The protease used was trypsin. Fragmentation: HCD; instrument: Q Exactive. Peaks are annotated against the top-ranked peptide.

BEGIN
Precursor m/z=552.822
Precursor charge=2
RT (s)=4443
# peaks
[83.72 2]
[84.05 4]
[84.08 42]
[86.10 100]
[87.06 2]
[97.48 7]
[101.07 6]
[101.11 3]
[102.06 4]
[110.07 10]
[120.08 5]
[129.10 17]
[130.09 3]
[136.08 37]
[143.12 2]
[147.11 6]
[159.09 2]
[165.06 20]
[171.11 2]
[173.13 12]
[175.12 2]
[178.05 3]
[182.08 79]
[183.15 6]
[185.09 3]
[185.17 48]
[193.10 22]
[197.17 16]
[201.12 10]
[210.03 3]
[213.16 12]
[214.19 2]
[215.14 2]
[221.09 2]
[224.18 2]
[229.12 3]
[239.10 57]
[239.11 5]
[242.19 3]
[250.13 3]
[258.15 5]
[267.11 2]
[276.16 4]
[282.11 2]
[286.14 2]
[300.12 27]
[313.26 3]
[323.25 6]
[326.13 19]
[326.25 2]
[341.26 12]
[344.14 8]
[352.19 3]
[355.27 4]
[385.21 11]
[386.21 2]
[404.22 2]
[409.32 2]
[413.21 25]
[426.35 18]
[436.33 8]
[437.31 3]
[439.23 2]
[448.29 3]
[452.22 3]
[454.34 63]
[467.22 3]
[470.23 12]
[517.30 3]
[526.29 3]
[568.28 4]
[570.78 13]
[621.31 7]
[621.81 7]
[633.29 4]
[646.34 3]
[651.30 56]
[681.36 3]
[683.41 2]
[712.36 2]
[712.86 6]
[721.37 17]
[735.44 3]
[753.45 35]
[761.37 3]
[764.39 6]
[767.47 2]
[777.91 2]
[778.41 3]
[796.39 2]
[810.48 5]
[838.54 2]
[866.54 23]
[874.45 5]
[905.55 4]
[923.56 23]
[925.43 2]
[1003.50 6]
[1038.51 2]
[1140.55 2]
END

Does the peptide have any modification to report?
Nope.

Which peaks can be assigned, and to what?
182.08 is y1 +Y, 239.10 is y2 +G, 352.19 is y3 +L, 764.39 is y7, 242.19 is b2 +KL, 341.26 is b3 +V, 753.45 is b7, 866.54 is b8 +L, 923.56 is b9 +G, 221.09 is y2-H2O, 224.18 is b2-H2O, 323.25 is b3-H2O, 735.44 is b7-H2O, 905.55 is b9-H2O, 101.11 is a1, 214.19 is a2, 313.26 is a3, 838.54 is a8, 413.21 is internal-VPSE, 84.05 is imm. E-H2O, 84.08 is imm. K-NH3, 86.10 is imm. L/I, 102.06 is imm. E, 136.08 is imm. Y

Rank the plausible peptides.
KLVVPSELGY
P(correct): 98%